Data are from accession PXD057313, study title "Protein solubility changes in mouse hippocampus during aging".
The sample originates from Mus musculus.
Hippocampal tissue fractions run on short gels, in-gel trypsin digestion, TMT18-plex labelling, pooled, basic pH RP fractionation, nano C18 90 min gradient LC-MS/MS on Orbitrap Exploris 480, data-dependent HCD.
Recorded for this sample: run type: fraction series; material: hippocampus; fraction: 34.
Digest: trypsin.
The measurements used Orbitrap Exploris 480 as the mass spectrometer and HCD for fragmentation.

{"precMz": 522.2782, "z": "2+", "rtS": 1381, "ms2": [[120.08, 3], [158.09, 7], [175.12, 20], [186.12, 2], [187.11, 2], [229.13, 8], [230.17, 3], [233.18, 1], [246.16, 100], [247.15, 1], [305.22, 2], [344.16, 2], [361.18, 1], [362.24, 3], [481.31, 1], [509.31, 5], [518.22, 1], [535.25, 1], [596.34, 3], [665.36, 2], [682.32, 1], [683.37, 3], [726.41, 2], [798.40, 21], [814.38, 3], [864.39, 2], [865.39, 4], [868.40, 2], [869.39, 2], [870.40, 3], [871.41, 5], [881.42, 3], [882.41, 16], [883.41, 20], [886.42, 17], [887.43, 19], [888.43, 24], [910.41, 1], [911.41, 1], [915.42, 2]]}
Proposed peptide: (+304.21)-GFSSDAR (prob. 99%)
Theoretical neutral mass: 1042.5368 Da | Precursor error: +4.8 ppm | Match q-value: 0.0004 | Species: Mus musculus
Assigned peaks: 120.08 is Imm-F; 158.09 is y1-NH3; 175.12 is y1; 229.13 is y2-NH3; 246.16 is y2; 305.22 is cleaved tag; 344.16 is y3-NH3; 361.18 is y3; 362.24 is b1; 481.31 is a2; 509.31 is b2; 518.22 is y5-NH3; 535.25 is y5; 596.34 is b3; 665.36 is b4-H2O; 682.32 is y6; 683.37 is b4; 798.40 is b5